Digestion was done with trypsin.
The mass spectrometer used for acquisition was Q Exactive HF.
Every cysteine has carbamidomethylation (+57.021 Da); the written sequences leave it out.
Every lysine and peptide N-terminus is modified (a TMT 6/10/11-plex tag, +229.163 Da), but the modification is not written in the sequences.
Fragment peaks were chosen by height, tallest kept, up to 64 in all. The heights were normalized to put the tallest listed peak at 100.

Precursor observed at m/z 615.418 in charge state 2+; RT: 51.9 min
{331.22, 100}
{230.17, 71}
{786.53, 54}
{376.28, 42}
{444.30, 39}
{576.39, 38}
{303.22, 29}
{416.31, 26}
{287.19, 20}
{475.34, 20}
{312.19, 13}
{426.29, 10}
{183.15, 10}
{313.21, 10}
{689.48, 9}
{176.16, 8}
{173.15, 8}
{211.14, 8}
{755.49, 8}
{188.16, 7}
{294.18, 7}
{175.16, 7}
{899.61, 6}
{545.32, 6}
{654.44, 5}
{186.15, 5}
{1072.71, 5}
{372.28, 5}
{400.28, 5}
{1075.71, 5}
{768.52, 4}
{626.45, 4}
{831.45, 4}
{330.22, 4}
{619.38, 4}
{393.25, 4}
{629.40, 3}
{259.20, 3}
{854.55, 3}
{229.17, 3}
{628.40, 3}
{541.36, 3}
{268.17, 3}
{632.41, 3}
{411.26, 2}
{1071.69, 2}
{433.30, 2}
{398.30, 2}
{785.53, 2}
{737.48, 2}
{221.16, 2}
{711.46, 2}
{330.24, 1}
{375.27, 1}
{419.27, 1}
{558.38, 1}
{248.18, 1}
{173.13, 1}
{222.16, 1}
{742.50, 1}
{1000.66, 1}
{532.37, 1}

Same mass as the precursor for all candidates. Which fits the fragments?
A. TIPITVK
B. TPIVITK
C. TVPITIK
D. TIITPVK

A, TIPITVK.

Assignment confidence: very strong
Ion assignments: 183.15 [int(IP-CO)]; 211.14 [int(IP)]; 230.17 [intact tag]; 294.18 [int(PIT-H2O)]; 303.22 [a_1]; 312.19 [int(PIT)]; 331.22 [b_1]; 376.28 [y_1]; 411.26 [int(PITV)]; 416.31 [a_2]; 426.29 [b_2-H2O]; 444.30 [b_2]; 475.34 [y_2]; 541.36 [b_3]; 558.38 [y_3-H2O]; 576.39 [y_3]; 626.45 [a_4]; 654.44 [b_4]; 689.48 [y_4]; 737.48 [b_5-H2O]; 755.49 [b_5]; 768.52 [y_5-H2O]; 786.53 [y_5]; 854.55 [b_6]; 899.61 [y_6]